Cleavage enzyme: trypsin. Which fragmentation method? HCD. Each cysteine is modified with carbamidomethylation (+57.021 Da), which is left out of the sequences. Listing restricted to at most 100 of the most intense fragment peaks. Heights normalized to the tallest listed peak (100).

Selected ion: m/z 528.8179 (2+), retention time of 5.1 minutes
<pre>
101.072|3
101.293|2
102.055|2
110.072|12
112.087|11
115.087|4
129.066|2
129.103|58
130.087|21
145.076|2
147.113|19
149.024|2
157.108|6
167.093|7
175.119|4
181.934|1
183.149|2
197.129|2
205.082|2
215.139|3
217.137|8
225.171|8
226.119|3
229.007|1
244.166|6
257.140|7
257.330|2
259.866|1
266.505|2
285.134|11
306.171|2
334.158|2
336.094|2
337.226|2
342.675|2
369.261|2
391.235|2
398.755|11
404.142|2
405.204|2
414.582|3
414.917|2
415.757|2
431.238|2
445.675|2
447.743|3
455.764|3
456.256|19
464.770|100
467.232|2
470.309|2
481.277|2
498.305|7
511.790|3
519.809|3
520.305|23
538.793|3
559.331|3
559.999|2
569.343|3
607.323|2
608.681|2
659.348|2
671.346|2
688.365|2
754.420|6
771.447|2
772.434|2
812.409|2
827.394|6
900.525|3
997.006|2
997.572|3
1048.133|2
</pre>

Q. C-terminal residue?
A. Lysine (K).

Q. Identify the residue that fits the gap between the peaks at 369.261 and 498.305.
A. A difference of 129.044 is observed; it matches glutamate (E), residue mass 129.043.

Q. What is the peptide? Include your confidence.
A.
* RIVEAANRK: 99%

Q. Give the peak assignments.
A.
- 102.055: imm(E)
- 112.087: imm(R-NH3)
- 129.103: y1-H2O
- 130.087: y1-NH3
- 147.113: y1
- 369.261: b3
- 455.764: b8 2+
- 470.309: a4
- 481.277: b4-NH3
- 498.305: b4
- 519.809: prec-H2O 2+
- 520.305: prec-NH3 2+
- 559.331: y5
- 569.343: b5
- 671.346: y6-NH3
- 754.420: b7
- 900.525: y8

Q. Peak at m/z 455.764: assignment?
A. m/z 455.764 is b8 2+: the first 8 residues (RIVEAANR), charge 2+.